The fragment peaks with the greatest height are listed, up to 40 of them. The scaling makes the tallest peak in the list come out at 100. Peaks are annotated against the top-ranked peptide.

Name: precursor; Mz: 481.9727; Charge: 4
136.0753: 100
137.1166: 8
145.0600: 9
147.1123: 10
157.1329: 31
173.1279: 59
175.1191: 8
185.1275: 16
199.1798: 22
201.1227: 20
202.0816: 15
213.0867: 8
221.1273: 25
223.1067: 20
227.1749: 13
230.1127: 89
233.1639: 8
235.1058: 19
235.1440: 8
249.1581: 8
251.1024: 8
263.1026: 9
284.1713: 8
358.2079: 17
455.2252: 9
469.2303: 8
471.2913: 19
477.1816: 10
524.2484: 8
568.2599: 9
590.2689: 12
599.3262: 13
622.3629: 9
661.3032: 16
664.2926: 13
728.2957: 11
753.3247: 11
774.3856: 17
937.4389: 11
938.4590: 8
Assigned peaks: 147.1123 y1 +K, 284.1713 y2 +H, 568.2599 y4 +HM(+15.99), 728.2957 y5 +C(+57.02), 201.1227 b2 +SL, 664.2926 y5-CH4SO, 455.2252 b6-H2O, 173.1279 a2, 202.0816 internal-SGG, 136.0753 Imm-Y
Proposed sequence: SLSGGASYVDFLC(+57.02)HM(+15.99)HK
ID confidence: 0.90
Runners-up: none in contention
PTMs: carbamidomethylation on C13 and oxidation on M15; Precursor error: +0.5 ppm; Matched intensity: 35%; Bond coverage: 5 of 16; Source protein: Protein transport protein Sec24C (SEC24C, P53992); Taxon: Homo sapiens; Order taken from the database: S1-L2, S3-L12, H14-M15

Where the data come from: Species sampled: Homo sapiens. Experimental condition: material: eutopic endometrial stromal cells; clinical group: control (no endometriosis); method: SILAC spike-in standard, Q Exactive LC-MS/MS. Digestion of the proteins employed trypsin. Fragmentation technique: HCD.